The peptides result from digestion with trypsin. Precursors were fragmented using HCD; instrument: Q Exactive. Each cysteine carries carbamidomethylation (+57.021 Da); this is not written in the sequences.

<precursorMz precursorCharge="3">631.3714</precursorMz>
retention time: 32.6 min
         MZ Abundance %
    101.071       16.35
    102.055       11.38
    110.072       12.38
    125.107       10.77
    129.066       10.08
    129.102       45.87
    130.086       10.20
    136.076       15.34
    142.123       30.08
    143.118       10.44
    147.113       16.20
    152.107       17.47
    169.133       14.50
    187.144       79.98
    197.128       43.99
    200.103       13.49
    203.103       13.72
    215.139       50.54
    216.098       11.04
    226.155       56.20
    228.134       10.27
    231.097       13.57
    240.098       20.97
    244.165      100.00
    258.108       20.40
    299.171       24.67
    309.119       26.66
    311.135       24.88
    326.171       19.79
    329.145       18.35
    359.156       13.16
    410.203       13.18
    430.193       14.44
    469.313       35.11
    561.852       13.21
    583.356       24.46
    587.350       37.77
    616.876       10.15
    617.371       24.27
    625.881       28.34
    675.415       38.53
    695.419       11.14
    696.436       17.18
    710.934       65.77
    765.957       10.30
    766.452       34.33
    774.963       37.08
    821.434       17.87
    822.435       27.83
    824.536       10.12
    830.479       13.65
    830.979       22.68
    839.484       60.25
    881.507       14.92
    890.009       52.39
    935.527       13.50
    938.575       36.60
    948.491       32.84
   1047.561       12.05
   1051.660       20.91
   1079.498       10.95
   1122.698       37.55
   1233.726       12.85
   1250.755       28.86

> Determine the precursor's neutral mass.
Using (m/z − 1.00728) × 3, the mass is 1891.092 Da.

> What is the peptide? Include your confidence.
LTEQAVQAINKLNPKPK
P(correct): 99%

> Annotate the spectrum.
Q immonium 101.071
E immonium 102.055
y(1)-H2O 129.102
y(1)-NH3 130.086
y(1) 147.113
a(2) 187.144
b(2)-H2O 197.128
internal QA 200.103
internal TE-CO 203.103
b(2) 215.139
y(2)-H2O 226.155
internal VQ 228.134
internal TE 231.097
internal EQ-H2O 240.098
y(2) 244.165
internal EQ 258.108
internal QAV 299.171
internal EQA-H2O 311.135
b(3)-H2O 326.171
internal EQA 329.145
internal TEQ 359.156
internal TEQA 430.193
y(4) 469.313
y(10)(2+) 561.852
y(5) 583.356
y(11)-NH3(2+) 617.371
y(11)(2+) 625.881
y(12)(2+) 675.415
y(6) 696.436
y(13)(2+) 710.934
y(14)-NH3(2+) 766.452
y(14)(2+) 774.963
y(7) 824.536
y(15)-H2O(2+) 830.479
y(15)-NH3(2+) 830.979
y(15)(2+) 839.484
y(16)(2+) 890.009
y(8) 938.575
y(9) 1051.660
y(10) 1122.698
y(11)-NH3 1233.726
y(11) 1250.755